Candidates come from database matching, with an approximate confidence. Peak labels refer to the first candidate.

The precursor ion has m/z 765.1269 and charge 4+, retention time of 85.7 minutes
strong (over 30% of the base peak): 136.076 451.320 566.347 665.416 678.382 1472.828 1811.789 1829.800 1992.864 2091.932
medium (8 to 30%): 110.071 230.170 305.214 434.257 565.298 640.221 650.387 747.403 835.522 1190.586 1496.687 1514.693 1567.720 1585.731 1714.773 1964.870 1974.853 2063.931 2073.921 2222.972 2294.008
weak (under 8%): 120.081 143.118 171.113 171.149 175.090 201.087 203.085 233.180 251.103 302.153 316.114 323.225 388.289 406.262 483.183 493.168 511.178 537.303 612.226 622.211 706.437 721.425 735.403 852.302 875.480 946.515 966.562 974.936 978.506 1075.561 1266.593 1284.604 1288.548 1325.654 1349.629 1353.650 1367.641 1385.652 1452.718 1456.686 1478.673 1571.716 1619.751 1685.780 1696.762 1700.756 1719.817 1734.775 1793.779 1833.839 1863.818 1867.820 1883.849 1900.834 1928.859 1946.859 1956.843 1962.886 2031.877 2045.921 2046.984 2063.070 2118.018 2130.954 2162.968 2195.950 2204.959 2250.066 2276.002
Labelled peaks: y1 (451.320), y2 (566.347), y3 (665.416), y5 (835.522), y6 (966.562), b4 (511.178), b5 (640.221), b7 (852.302), b8 (1284.604), b9 (1385.652), b10 (1514.693), b11 (1585.731), b12 (1714.773), b13 (1829.800), b14 (1992.864), b15 (2091.932), b16 (2222.972), b17 (2294.008), b4-18 (493.168), b5-18 (622.211), b8-18 (1266.593), b9-18 (1367.641), b10-18 (1496.687), b11-18 (1567.720), b12-18 (1696.762), b13-18 (1811.789), b14-18 (1974.853), b15-18 (2073.921), b16-18 (2204.959), b17-18 (2276.002), a4 (483.183), a5 (612.226), a14 (1964.870), a15 (2063.931), internal AV-28 (143.118), internal AV (171.113), internal MA-28 (175.090), internal EA (201.087), internal MA (203.085), internal VMA (302.153), internal AED (316.114), internal PDK(tmtpro)TE (875.480), internal PDK(tmtpro)TEA (946.515), imm(H) (110.071), imm(Y) (136.076), tag ion (305.214)
Sequence: EEDHEPDK(tmtpro)TEAEDYVMAVVDK(tmtpro) 99%
Modified residues: a TMTpro tag on K8 and a TMTpro tag on K21; Molecular formula: C119[13C]14H207N27[15N]4O48S; Theoretical neutral mass: 3056.4782 Da; Precursor mass error: +0.1 ppm; Cleavages seen: 16 of 20; Organism: Rattus norvegicus; Observed mass: 3056.478 Da; Residues whose order the peaks leave open: E1-H4, P6-D7

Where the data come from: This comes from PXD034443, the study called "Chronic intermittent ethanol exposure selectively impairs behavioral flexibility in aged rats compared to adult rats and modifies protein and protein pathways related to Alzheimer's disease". Species: Rattus norvegicus. Conditions of this sample: material: hippocampus; time: young adult (8 weeks old at start); tmt mix: ethanol gavage and water gavage rats; fraction: 9. Enzyme: trypsin. Measurements were performed with Q Exactive HF as the instrument.